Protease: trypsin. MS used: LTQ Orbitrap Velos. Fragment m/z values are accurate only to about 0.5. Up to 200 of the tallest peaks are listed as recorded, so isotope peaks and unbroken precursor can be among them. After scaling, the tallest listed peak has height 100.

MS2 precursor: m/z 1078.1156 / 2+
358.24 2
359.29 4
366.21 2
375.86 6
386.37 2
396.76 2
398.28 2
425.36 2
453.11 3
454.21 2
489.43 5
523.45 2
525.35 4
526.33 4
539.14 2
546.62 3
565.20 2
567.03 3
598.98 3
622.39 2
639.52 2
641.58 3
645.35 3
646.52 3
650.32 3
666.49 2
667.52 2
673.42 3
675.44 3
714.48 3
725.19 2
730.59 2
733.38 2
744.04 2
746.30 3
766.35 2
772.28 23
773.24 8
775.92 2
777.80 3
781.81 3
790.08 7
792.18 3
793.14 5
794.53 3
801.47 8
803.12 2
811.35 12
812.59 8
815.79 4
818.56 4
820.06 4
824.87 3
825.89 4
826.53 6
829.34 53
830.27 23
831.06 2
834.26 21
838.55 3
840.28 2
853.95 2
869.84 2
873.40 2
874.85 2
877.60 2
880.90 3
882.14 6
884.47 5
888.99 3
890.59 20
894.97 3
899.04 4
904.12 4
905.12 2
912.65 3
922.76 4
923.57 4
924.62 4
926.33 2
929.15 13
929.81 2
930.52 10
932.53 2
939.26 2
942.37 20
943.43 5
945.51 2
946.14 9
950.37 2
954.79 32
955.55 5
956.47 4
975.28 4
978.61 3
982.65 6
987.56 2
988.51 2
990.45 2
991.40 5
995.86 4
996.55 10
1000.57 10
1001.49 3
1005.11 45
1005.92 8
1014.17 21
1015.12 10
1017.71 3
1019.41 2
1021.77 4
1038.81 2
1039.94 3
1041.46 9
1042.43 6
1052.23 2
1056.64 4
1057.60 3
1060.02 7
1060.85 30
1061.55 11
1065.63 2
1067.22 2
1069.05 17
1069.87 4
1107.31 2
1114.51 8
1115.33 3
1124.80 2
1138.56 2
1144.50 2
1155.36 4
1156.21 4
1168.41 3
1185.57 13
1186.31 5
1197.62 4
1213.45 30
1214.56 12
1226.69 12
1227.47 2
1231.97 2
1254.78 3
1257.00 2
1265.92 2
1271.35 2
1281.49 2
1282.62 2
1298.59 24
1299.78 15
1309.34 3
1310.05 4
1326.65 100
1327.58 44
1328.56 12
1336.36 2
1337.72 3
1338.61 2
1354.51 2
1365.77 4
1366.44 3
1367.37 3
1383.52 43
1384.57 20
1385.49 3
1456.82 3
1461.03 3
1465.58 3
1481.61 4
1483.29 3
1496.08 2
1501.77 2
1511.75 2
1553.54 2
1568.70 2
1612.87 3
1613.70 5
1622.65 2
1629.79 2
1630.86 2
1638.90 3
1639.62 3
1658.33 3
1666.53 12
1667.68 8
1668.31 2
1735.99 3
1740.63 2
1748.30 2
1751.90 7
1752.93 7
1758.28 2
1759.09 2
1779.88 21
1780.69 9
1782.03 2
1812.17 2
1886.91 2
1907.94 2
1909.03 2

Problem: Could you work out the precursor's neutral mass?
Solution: The value is 2154.217 Da, the product of (m/z − 1.00728) and 2.

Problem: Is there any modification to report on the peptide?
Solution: No modification to report.

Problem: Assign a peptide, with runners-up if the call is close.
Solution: LRKQFGAQANVIGPWIQTK
Probability: 99%

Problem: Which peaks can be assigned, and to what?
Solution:
b3 398.28
a5 645.35
y6 772.28
b7 801.47
y7-H2O 811.35
y7 829.34
y7 isotope 830.27
b16++ 890.59
b8 929.15
y8 942.37
b17++ 954.79
b9 1000.57
b9 isotope 1001.49
b18++ 1005.11
y9 1041.46
y9 isotope 1042.43
parent-H2O++ 1069.05
b10 1114.51
b10 isotope 1115.33
a11 1185.57
b11 1213.45
b11 isotope 1214.56
y11 1226.69
a12 1298.59
b12 1326.65
b12 isotope 1327.58
b13 1383.52
b13 isotope 1384.57
b15 1666.53
b15 isotope 1667.68
b16 1779.88
b16 isotope 1780.69
b17 1907.94
b17 isotope 1909.03

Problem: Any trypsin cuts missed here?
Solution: After R2 and K3; 2 in total.

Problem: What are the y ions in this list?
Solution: y6, y7, y8, y9 and y11.

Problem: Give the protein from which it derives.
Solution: Alpha-actinin-1 (ACTN1, P12814), residues 631 to 649.

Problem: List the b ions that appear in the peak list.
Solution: b3, b7, b8, b9, b10, b11, b12, b13, b15, b16, b17 and b18.